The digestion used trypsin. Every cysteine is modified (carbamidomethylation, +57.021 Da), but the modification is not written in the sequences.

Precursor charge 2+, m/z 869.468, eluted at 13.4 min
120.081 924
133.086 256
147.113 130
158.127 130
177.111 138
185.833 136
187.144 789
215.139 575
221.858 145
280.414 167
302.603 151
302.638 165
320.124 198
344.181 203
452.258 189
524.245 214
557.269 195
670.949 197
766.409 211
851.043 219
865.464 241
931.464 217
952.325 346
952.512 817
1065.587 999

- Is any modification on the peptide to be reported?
  The answer is no.

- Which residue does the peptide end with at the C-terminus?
  K, that is, lysine.

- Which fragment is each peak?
  147.11 is y1+, 766.41 is y6+, 952.51 is y8+, 1065.59 is y9+, 215.14 is b2+, 344.18 is b3+, 187.14 is a2+

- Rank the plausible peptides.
  TIEDTILSVLNQTYK 0.99

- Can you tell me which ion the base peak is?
  mz=1065.587; ion=y9+; description=the last 9 residues (LSVLNQTYK), charge 1+

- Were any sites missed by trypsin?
  Count: 0.

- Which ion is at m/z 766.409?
  The annotation at m/z 766.409 is y6+, which stands for the last 6 residues (LNQTYK), charge 1+.